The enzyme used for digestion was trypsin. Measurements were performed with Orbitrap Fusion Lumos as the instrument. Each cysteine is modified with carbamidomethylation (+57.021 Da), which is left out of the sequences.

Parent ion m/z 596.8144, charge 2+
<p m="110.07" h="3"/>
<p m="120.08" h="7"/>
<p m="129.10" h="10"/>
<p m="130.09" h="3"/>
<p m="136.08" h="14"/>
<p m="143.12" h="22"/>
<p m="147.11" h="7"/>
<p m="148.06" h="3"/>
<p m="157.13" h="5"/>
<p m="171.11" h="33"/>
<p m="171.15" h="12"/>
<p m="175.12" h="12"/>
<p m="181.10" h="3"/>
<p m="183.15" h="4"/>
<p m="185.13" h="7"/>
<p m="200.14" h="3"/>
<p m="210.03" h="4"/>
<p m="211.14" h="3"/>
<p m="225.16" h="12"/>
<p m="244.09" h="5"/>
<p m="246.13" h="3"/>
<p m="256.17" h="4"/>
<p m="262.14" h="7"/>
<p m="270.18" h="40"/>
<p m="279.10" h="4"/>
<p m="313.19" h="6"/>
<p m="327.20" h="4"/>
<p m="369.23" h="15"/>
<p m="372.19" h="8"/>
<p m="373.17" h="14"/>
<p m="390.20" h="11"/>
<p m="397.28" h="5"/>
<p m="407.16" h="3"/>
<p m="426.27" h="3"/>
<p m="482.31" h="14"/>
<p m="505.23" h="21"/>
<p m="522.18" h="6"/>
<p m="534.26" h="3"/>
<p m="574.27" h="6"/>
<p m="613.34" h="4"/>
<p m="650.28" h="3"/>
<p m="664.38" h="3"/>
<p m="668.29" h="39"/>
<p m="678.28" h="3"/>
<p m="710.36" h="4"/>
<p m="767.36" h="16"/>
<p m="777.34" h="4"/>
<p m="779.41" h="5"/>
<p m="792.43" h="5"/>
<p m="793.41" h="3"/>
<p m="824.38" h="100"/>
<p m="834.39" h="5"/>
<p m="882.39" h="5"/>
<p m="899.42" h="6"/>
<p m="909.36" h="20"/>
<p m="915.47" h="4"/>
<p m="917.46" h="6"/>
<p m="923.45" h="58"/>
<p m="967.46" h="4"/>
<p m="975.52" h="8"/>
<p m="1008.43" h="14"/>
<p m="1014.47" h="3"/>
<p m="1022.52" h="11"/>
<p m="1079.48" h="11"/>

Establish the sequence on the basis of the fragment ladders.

Converting the precursor at m/z 596.8144 (2+) to neutral mass gives 1191.614 Da.

The y series goes from the C-terminus, and its starting value is water plus a proton (19.018):
y1 147.11: +128.09 = K
y2 262.14: +115.03 = D
y3 390.20: +128.06 = Q
y4 505.23: +115.03 = D
y5 668.29: +163.06 = Y
y6 767.36: +99.07 = V
y7 824.38: +57.02 = G
y8 923.45: +99.07 = V
y9 1022.52: +99.07 = V
Step from the final y ion to the whole peptide (MH+): 170.10 = a gap that may be A + V, or G + L/I (this step gives no order)

b ions, from the N-terminus, starting at a proton (1.007):
b2 171.11: +170.10 = a gap that may be A + V, or G + L/I (this step gives no order)
b3 270.18: +99.07 = V
b(n) 426.27: +156.09 = a gap that may be R, or G + V (this step gives no order)

The steps fix <170.10>VVGVYDQDK, where a mass stands for residues that they leave open.

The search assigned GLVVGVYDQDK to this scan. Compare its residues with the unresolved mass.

Gap 170.10 -> GL (170.106)
Whole peptide: calculated 1191.614 Da, measured 1191.614.

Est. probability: 99%
Ion assignments: 129.10 [y1-H2O+], 130.09 [y1-NH3+], 136.08 [Imm-Y], 143.12 [a2+], 147.11 [y1+], 171.11 [b2+], 244.09 [DQ internal], 256.17 [VVG internal], 262.14 [y2+], 270.18 [b3+], 279.10 [YD internal], 372.19 [y3-H2O+], 373.17 [y3-NH3+], 390.20 [y3+], 407.16 [YDQ internal], 426.27 [b5+], 505.23 [y4+], 522.18 [YDQD internal], 650.28 [y5-H2O+], 668.29 [y5+], 767.36 [y6+], 824.38 [y7+], 923.45 [y8+], 1022.52 [y9+]